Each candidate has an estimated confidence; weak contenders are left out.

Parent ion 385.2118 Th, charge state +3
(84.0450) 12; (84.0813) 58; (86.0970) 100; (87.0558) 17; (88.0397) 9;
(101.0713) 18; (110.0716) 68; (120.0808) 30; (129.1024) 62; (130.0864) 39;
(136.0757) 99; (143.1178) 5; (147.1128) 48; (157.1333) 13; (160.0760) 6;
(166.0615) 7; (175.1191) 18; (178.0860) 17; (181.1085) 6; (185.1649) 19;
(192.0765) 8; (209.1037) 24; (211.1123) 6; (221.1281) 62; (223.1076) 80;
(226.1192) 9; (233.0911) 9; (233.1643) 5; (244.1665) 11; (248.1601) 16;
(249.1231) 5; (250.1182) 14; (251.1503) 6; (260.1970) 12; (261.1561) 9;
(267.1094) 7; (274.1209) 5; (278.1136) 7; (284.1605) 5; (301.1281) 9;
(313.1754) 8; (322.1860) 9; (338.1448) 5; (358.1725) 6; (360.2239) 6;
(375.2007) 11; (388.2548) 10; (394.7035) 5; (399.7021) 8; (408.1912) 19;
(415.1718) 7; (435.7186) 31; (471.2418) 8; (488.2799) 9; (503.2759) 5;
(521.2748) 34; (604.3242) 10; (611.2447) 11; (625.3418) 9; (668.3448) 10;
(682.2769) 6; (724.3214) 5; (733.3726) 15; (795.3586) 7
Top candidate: VLAHETDGALK 0.99
PTMs: none
Formula: C50H84N14O17
Matched intensity: 42%
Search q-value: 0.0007
Order not shown by the fragments: V1-L2, T6-D7, G8-A9
What each peak is: 86.0970 (L/I immonium) | 110.0716 (H immonium) | 129.1024 (y1-18) | 84.0813 (K-17 immonium) | 147.1128 (y1) | 130.0864 (y1-17) | 435.7186 (y8^2) | 185.1649 (a2) | 733.3726 (y7) | 84.0450 (E-18 immonium) | 260.1970 (y2) | 388.2548 (y4) | 604.3242 (y6) | 88.0397 (D immonium) | 322.1860 (internal LAH) | 471.2418 (y9^2) | 338.1448 (internal AHE)

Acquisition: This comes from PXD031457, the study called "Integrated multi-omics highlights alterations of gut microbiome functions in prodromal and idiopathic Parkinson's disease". The sample: organism: human gut metagenome; material: feces. The peptides come from proteins digested with trypsin. What were the spectra measured on? Q Exactive HF.